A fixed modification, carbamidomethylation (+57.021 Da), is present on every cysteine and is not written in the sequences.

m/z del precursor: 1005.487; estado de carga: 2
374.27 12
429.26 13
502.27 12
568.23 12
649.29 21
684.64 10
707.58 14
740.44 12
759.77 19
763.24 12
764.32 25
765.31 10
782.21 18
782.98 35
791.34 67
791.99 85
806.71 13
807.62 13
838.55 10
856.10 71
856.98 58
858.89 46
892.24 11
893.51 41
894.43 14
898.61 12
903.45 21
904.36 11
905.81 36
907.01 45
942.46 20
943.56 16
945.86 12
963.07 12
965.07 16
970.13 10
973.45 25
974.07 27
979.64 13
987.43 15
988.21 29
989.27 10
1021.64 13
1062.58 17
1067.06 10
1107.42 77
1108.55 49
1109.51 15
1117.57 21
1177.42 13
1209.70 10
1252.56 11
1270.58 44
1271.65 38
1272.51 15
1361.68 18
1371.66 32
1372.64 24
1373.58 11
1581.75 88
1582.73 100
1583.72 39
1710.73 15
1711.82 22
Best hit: WIEPLTYTLEDM(ox)GAAQR
Conf.: firm
Chemical formula: C89H136N22O29S | Theoretical neutral mass: 2008.9564 Da | Matched intensity: 51% | Cleavages seen: 10 of 16 | Protein match: Beta-glucosidase (KP509_04G111200, A0A8T2V445) | Residues: 308-324 | Organism: Ceratopteris richardii | Measured neutral mass: 2008.959 Da | Stretches of unproven order: W1-I2, P4-L5, T8-L9, G13-A14, A15-R17
Fragment matches: 374.27 y_3 | 429.26 b_3 | 502.27 y_5 | 649.29 y_6 | 740.44 b_6 | 764.32 y_7 | 765.31 y_7 13C | 791.34 y_14++ | 856.10 y_15++ | 893.51 y_8 | 894.43 y_8 13C | 903.45 b_7 | 904.36 b_7 13C | 1107.42 y_10 | 1108.55 y_10 13C | 1117.57 b_9 | 1252.56 y_11-H2O | 1270.58 y_11 | 1271.65 y_11 13C | 1361.68 b_11 | 1371.66 y_12 | 1372.64 y_12 13C | 1581.75 y_14 | 1582.73 y_14 13C | 1710.73 y_15

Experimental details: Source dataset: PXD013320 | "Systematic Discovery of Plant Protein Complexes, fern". The sample was taken from Ceratopteris richardii. Recorded for this sample: run type: fraction series; material: frond extract; extract: native extract, size exclusion chromatography. Digest: trypsin. Run on Orbitrap Fusion. Fragment tolerance: 0.5 m/z.